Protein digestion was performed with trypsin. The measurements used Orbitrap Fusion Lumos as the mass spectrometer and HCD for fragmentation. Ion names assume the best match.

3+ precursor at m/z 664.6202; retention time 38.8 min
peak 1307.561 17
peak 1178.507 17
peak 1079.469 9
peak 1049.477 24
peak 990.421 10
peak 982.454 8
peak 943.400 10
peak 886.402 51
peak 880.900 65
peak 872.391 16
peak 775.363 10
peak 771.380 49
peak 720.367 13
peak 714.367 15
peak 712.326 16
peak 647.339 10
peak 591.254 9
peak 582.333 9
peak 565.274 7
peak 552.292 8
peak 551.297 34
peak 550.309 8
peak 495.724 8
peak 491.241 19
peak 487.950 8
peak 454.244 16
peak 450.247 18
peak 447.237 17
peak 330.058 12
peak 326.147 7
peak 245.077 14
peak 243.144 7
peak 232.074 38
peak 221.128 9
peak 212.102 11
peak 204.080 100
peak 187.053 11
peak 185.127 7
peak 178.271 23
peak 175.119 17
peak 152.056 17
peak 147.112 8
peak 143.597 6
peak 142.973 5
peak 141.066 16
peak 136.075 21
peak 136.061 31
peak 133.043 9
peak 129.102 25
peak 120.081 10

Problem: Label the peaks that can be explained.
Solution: 175.119: y1; 450.247: y4; 551.297: y5; 714.367: y6; 771.380: y7; 886.402: y8; 1049.477: y9; 1178.507: y10; 1307.561: y11; 775.363: y13(2+); 880.900: y15(2+); 232.074: b2; 943.400: b8; 872.391: y15-NH3(2+); 133.043: a1; 204.080: a2; 212.102: int(PN); 243.144: int(NK); 326.147: int(PNN); 454.244: int(PNNK); 712.326: int(PNNKEE); 120.081: immonium F; 136.075: immonium Y

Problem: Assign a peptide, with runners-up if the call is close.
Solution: C(+57.02)APNNKEEYN(+0.98)GYTGAFR - 0.99